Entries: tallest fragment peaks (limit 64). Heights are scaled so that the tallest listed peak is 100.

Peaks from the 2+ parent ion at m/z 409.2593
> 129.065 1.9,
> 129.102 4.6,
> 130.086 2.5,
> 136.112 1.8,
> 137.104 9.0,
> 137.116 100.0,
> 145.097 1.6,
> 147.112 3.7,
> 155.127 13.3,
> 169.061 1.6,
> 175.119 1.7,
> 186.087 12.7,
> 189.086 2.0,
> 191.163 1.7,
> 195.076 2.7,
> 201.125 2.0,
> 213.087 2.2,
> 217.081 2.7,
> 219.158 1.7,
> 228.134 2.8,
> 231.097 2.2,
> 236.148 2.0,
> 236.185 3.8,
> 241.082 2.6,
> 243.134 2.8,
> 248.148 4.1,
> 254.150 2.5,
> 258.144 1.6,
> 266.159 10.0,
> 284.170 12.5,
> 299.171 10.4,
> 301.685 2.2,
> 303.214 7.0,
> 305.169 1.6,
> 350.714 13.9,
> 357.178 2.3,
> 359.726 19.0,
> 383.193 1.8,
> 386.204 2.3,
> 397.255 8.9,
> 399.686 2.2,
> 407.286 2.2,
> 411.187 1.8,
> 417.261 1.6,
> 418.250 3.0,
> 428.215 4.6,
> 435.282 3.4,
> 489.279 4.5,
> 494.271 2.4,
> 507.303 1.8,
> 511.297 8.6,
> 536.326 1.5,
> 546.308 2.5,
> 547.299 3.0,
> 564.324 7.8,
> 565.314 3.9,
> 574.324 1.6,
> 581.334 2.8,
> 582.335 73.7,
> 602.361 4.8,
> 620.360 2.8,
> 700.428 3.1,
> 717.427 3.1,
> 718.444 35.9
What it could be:
1. VK(+8)ANLEK(+8), almost certain, 99%
Chemical formula: C23[13C]12H64N6[15N]4O11; Intensity explained: 73%; Bonds covered: 6 of 6; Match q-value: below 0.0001; Protein: Myosin-9 (MYH9, P35579); Location: 1211-1217; Observed mass: 816.504 Da
Fragment assignments: y1-H2O = 137.12, y1 = 155.13, internal-AN = 186.09, b2-NH3 = 219.16, internal-NL = 228.13, b2 = 236.19, internal-LE = 243.13, y2-H2O = 266.16, y2 = 284.17, internal-ANL = 299.17, internal-NLE = 357.18, y6++ = 359.73, y3 = 397.26, internal-ANLE = 428.22, internal-K(+8)ANL = 435.28, y4-NH3 = 494.27, y4 = 511.30, y5-H2O = 564.32, y5 = 582.34, y6-H2O = 700.43, y6 = 718.44

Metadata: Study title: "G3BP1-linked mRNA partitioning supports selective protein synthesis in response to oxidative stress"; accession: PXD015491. In terms of species, the sample is from Homo sapiens. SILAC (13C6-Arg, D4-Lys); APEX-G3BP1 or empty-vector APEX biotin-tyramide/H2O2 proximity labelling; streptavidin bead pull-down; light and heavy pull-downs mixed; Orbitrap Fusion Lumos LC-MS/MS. Recorded for this sample: strain: PC-3; material: cells; extract: streptavidin pull-down of APEX-biotinylated proteins; silac mix: light empty-vector APEX control and heavy APEX-G3BP1. The protease used was trypsin. Recorded with HCD fragmentation (instrument: Orbitrap Fusion Lumos).